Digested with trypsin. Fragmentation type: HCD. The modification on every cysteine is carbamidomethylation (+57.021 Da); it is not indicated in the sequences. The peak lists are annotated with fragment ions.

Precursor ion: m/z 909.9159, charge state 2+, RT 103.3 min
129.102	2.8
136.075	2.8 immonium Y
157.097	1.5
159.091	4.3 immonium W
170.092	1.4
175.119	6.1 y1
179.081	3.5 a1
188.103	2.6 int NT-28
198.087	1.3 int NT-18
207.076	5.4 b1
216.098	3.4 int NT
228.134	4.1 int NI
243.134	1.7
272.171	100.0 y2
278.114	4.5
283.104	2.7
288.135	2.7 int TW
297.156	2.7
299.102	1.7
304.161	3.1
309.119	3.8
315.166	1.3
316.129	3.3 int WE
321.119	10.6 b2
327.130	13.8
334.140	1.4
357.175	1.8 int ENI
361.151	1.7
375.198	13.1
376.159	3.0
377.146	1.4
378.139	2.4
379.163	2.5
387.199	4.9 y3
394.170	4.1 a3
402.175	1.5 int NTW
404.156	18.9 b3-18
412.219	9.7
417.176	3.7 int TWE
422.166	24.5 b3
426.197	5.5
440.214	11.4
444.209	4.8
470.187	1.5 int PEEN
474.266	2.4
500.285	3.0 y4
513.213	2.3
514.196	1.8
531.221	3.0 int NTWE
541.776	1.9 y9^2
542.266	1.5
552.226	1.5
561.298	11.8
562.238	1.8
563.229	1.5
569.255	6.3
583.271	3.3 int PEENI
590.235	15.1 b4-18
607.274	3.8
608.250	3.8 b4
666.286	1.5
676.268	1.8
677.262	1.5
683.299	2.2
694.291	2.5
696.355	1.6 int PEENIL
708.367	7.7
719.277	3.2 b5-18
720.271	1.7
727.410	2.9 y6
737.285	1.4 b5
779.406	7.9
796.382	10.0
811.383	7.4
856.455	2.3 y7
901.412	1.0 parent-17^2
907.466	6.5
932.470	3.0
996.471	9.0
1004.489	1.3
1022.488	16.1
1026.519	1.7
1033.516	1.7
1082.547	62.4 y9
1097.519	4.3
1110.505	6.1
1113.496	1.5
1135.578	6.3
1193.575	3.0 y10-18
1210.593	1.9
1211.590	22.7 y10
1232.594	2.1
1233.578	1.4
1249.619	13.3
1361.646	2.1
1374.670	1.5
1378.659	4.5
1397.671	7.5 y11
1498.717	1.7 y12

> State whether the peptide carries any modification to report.
Yes, the peptide bears carbamylation on the N-terminus.

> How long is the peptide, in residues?
The peptide has 14 residues.

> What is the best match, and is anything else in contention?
{"(+43.01)-YNTWEPEENILDPR": 0.99}